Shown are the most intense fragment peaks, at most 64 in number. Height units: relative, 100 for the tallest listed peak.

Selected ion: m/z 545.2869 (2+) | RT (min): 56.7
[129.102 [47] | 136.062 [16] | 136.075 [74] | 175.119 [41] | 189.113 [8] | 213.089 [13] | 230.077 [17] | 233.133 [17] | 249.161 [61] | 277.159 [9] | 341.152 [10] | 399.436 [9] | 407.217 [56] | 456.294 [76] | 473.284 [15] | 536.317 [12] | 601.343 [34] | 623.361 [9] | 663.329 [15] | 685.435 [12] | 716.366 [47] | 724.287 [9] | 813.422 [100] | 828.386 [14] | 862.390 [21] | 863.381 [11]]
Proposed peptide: YLPDQNALR [99%]
Mods: none
Theoretical neutral mass: 1088.5615 Da
Mass error: -2.0 ppm
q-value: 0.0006
Protein match: Protein diaphanous homolog 2 (Diaph2, O70566)
Protein's organism: Mus musculus
Order not shown by the fragments: Y1-L2, N6-L8
Labelled peaks: y1 +R 175.119, y4 +NAL 473.284, y5 +Q 601.343, y6 +D 716.366, y7 +P 813.422, y7²⁺ 407.217, b2 +YL 277.159, a2 249.161, internal PD 213.089, immonium Y 136.075

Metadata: Sample species: Mus musculus. Protein cleavage by trypsin. The spectra come from Orbitrap Exploris 480, and fragmentation was by HCD.